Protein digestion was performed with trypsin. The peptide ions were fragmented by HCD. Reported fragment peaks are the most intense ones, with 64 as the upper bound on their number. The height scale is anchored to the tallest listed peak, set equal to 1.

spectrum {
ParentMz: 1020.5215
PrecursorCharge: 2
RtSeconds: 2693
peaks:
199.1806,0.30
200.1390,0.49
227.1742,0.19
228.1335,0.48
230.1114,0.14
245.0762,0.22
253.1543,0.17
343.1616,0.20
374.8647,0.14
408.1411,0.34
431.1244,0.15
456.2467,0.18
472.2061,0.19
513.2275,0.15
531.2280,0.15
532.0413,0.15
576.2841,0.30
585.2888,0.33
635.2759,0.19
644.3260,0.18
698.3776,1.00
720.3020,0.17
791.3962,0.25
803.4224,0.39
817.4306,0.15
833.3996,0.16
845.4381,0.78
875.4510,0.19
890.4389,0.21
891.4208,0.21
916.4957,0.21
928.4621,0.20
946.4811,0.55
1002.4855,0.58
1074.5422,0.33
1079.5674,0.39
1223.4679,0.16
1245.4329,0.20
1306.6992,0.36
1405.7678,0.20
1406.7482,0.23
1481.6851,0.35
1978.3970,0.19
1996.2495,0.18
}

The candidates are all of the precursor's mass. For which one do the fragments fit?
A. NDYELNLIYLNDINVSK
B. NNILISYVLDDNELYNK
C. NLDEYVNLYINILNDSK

NLDEYVNLYINILNDSK, candidate C.

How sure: near certain
Assignments: 803.4224 -> y7; 916.4957 -> y8; 1079.5674 -> y9; 1306.6992 -> y11; 1405.7678 -> y12; 228.1335 -> b2; 343.1616 -> b3; 472.2061 -> b4; 635.2759 -> b5; 200.1390 -> a2; 408.1411 -> internal-DEY; 456.2467 -> internal-ILND